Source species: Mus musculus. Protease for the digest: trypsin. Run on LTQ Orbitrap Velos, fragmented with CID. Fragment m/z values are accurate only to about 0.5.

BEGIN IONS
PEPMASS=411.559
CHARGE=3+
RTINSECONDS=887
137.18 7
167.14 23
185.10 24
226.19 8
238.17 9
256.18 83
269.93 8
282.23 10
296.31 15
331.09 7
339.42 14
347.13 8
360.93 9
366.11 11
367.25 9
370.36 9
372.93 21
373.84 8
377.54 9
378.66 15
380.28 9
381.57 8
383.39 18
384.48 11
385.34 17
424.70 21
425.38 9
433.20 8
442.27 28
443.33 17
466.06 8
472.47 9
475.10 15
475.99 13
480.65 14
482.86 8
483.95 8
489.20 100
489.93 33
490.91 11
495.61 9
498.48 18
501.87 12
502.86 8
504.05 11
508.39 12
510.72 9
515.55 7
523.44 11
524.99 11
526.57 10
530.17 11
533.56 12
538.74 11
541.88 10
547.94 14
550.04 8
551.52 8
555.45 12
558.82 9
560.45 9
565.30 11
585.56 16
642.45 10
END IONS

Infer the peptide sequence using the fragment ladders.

The precursor m/z of 411.559 at charge 3+ translates to a neutral mass of 1231.655 Da.

Starting from water plus a proton (19.018), the y series reads from the C-terminus:
y? 185.10: +166.08 = unidentified residues
y? 256.18: +71.08 = A
y? 385.34: +129.16 = E
y? 442.27: +56.93 = G
y? 555.45: +113.18 = L/I
y? 642.45: +87.00 = S
Intact peptide (MH+) less the final y ion: 590.21 = unidentified residues

What the steps support is [590.21 Da]SLGEA[166.08 Da]; they leave the rest open. L = Leu or Ile.

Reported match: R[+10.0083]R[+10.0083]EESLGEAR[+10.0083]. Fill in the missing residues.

- R[+10.0083]R[+10.0083]EE: calculated 590.304, observed 590.21
- R[+10.0083]: calculated 166.109, observed 166.08
Calculated mass 1231.641 Da; observed 1231.655 Da.

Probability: 99%
Ion assignments:
489.20  b8++
256.18  y2
442.27  y4
185.10  y1
167.14  y1-H2O or b2++
385.34  y3
296.31  b4++
555.45  y5
524.99  b9++ or y9-H2O++
642.45  y6